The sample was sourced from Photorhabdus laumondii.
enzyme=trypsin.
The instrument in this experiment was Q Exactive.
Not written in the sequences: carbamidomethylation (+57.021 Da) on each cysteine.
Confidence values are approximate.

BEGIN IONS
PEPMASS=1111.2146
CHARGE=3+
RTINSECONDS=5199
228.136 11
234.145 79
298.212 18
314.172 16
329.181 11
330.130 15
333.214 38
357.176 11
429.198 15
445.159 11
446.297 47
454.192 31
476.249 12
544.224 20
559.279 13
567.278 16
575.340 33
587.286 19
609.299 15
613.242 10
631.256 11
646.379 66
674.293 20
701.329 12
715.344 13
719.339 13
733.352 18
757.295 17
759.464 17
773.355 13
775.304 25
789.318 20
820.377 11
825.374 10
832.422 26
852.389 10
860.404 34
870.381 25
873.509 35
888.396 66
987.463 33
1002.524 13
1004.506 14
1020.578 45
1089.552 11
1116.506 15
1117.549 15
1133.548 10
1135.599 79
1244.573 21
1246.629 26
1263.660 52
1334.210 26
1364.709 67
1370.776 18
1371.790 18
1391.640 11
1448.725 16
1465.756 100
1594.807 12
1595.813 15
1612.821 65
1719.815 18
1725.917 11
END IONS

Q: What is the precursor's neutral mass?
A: 3330.622 Da; that is (m/z − 1.00728) times 3.

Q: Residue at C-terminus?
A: Lysine [K].

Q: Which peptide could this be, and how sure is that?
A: VDVDDSSGIVEQFTNLFTTQDFNIAELVSK (99%)

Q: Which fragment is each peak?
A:
- y13, 1465.756
- y2, 234.145
- y10, 1135.599
- y12, 1364.709
- b9, 888.396
- y6, 646.379
- y14, 1612.821
- y11, 1263.660
- y4, 446.297
- y9, 1020.578
- y3, 333.214
- y8, 873.509
- a9, 860.404
- y5, 575.340
- b10, 987.463
- y11-NH3, 1246.629
- b8, 775.304
- b9-H2O, 870.381
- b12, 1244.573
- b5, 544.224
- b16, 1719.815
- y7, 759.464
- b8-H2O, 757.295
- y13-NH3, 1448.725
- b3, 314.172
- internal-DVD, 330.130
- y14-NH3, 1595.813
- b11, 1116.506
- b4, 429.198
- internal-FTNL, 476.249
- y14-H2O, 1594.807
- internal-NL, 228.136
- internal-VEQ, 357.176
- internal-DVDD, 445.159
- b13, 1391.640
- b6, 631.256
- y15, 1725.917
- internal-TNL, 329.181
- b6-H2O, 613.242

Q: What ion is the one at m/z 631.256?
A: Peak at m/z 631.256, assigned b6: the first 6 residues (VDVDDS), charge 1+.

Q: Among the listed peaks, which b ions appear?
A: b3, b4, b5, b6, b8, b9, b10, b11, b12, b13 and b16.

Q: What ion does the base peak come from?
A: Ion: y13. m/z: 1465.756. Corresponds to the last 13 residues (TTQDFNIAELVSK), charge 1+.

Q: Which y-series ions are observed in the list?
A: y2, y3, y4, y5, y6, y7, y8, y9, y10, y11, y12, y13, y14 and y15.